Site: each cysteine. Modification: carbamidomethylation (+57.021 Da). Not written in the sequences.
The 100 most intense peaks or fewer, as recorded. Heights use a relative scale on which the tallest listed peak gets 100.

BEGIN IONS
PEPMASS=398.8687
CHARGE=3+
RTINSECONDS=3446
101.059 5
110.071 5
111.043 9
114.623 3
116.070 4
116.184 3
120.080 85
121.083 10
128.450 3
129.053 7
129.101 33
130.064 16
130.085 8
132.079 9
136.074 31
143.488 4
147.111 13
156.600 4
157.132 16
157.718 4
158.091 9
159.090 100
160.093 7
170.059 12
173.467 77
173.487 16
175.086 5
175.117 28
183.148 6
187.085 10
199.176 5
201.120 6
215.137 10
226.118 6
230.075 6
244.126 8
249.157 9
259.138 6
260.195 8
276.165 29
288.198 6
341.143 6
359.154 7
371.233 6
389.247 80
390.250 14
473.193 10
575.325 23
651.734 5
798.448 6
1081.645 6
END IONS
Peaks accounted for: [(120.080, "immonium F"), (121.083, "immonium F iso1"), (158.091, "y1-NH3"), (159.090, "immonium W"), (160.093, "immonium W iso1"), (175.117, "y1"), (215.137, "int. LT"), (226.118, "b2-H2O"), (230.075, "int. DN"), (244.126, "b2"), (259.138, "y2-NH3"), (276.165, "y2"), (341.143, "b3-H2O"), (359.154, "b3"), (371.233, "y3-H2O"), (389.247, "y3"), (390.250, "y3 iso1"), (473.193, "b4"), (575.325, "y4")]
Best candidate: DKDNFWLTR
Match confidence: 99%
Mods: none | Backbone bonds with an ion: 7 of 8 | Measured neutral mass: 1193.584 Da | Residues whose order the peaks leave open: D1-K2

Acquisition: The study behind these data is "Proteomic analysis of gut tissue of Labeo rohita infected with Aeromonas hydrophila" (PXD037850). The sample was prepared from Labeo rohita. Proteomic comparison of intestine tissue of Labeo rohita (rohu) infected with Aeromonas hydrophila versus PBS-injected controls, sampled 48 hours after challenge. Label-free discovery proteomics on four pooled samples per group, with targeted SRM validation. Conditions of this sample: material: intestine tissue; treatment: vehicle (PBS injection); time: 48 hours post infection. Proteins were cut into peptides with trypsin. Spectra from Orbitrap Fusion, fragmentation method HCD.